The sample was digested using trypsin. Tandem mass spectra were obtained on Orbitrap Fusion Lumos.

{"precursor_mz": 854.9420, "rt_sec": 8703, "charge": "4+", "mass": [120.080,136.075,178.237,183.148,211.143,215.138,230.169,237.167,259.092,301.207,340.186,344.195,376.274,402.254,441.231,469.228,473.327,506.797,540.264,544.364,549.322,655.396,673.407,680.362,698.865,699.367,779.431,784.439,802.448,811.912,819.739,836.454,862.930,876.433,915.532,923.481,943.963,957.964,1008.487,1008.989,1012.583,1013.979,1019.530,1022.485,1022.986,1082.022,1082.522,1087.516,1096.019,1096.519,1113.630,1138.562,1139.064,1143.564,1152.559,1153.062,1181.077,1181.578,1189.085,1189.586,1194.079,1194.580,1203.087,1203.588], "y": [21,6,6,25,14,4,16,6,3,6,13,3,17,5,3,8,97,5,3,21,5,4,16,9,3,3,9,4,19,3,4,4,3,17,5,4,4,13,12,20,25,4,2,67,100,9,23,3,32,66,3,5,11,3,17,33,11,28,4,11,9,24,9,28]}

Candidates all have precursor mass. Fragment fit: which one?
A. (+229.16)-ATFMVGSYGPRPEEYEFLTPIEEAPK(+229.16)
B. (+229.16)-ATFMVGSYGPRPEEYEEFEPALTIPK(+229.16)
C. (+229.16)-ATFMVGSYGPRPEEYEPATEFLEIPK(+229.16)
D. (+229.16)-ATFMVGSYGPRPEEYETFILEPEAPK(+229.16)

(+229.16)-ATFMVGSYGPRPEEYEFLTPIEEAPK(+229.16) (A).

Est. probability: 99%
Annotated peaks:
ion	m/z
b16++ isotope	1022.986
y2	473.327
b16++	1022.485
b17++ isotope	1096.519
b18++ isotope	1153.062
b17++	1096.019
internal-PI-CO	183.148
y7	1012.583
b19-NH3++	1194.580
imm. F	120.080
y3	544.364
y5	802.448
y1	376.274
b18++	1152.559
b14++	876.433
y4	673.407
tag ion	230.169
internal-PI	211.143
internal-PIE	340.186
b15++	957.964
b19-H2O++	1194.079
b19++	1203.087
b5	779.431
b4	680.362
internal-PIEE	469.228
imm. Y	136.075
b1	301.207
y2++	237.167
b3	549.322
y7++	506.797
y6	915.532
b2	402.254
y4-H2O	655.396
b6	836.454
internal-LT	215.138
b16-NH3++	1013.979
b7	923.481
y5-H2O	784.439
b13++	811.912
internal-PIEEA	540.264
internal-EE	259.092
y8	1113.630
internal-TPIE	441.231
b17-NH3++	1087.516
b11++ isotope	699.367
b11++	698.865
b9	1143.564